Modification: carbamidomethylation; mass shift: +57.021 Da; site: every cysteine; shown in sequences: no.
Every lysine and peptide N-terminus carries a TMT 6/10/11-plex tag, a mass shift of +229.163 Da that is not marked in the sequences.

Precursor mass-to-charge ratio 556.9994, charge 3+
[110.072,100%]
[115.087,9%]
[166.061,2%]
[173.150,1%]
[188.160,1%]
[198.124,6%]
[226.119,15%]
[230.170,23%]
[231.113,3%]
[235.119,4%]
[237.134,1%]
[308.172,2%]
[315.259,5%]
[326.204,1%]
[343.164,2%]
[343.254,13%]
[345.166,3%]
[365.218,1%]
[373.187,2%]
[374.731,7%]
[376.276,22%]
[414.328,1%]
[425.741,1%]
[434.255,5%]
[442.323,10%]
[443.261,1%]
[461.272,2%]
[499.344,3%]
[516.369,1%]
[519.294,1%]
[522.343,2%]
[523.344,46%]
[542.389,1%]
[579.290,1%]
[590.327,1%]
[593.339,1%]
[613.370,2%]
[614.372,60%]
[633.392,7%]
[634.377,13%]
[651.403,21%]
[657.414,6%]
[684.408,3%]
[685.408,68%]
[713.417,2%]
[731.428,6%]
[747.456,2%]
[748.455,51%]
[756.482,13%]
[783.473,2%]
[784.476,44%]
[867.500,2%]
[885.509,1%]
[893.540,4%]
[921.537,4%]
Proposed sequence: LVGDAVHPQFK
Assignment confidence: near certain
Competing matches: none in contention
Modifications: only the fixed ones; Elemental formula: C72[13C]8H127N17[15N]2O19; Mass error: -0.1 ppm; Intensity explained: 92%; Protein match: Isochorismatase domain-containing protein 2 (ISOC2, Q96AB3); Residues the ladder does not order: none
Assignments: y1 = 376.276, y2 = 523.344, y3 = 651.403, y3^2 = 326.204, y4 = 748.455, y4^2 = 374.731, y5 = 885.509, y5^2 = 443.261, b1 = 343.254, b2 = 442.323, b3 = 499.344, b4 = 614.372, b5 = 685.408, b6 = 784.476, b7 = 921.537, b7^2 = 461.272, y3-H2O = 633.392, y3-NH3 = 634.377, y4-NH3 = 731.428, a1 = 315.259, a2 = 414.328, a5 = 657.414, a6 = 756.482, a7 = 893.540, int(PQ-CO) = 198.124, int(PQ) = 226.119, int(HP) = 235.119, int(VH) = 237.134, int(AVH) = 308.172, int(VGDA) = 343.164, int(PQF) = 373.187, imm H = 110.072, cleaved tag = 230.170

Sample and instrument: The biological source of the sample is Homo sapiens. Lysate mix (HEK293, K-562, placenta, HepG2) incubated with kinobeads and inhibitor dose series (30 uM start, 5-fold dilution); TMT labelled, no offline fractionation, Orbitrap LC-MS/MS. Recorded for this sample: material: lysate mix of HEK293, K-562, HepG2 cells and placenta; method: kinobeads pull-down, TMT labelled. Proteolysis was carried out with trypsin.